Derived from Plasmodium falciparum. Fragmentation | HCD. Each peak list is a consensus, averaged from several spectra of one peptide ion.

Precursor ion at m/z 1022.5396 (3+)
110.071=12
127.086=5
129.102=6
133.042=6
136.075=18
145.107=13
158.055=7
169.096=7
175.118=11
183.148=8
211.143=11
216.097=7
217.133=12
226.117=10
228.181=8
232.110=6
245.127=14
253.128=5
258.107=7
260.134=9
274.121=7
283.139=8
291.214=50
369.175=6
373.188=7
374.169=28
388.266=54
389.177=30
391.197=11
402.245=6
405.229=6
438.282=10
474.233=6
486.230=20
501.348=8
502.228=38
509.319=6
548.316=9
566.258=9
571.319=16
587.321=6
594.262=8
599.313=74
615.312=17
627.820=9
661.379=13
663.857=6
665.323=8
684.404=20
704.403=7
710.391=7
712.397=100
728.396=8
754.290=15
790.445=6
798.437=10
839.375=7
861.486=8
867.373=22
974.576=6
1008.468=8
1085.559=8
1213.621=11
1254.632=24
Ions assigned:
immonium H: 110.071
immonium C(cam): 133.042
tag ion: 145.107
int PA: 169.096
int PL-CO: 183.148
int PL: 211.143
int PF-CO: 217.133
int PF: 245.127
int EQ: 258.107
b1: 260.134
int LC(+57.02): 274.121
int PAN: 283.139
y1: 291.214
int LC(+57.02)V: 373.188
int PFE: 374.169
y2: 388.266
b2: 389.177
b3: 486.230
y3: 501.348
int PFEQ: 502.228
a4: 571.319
int PANSSH: 594.262
b4: 599.313
int PFEQL: 615.312
y10++: 627.820
y4: 661.379
a5: 684.404
b5: 712.397
int PFEQLL: 728.396
y5: 798.437
b8: 1085.559
b9: 1213.621
y10: 1254.632
Potential peptides: {"(+144.10)-DEPLLPFEQLLC(+57.02)VLPANSSHC(+57.02)LPK(+144.10)": "99%"}
Mods: an iTRAQ 4-plex tag on the N-terminus, carbamidomethylation on C12, carbamidomethylation on C21 and an iTRAQ 4-plex tag on K24; Molecular formula: C132[13C]6H221N33[15N]2O39S2; Cleavages seen: 13 of 23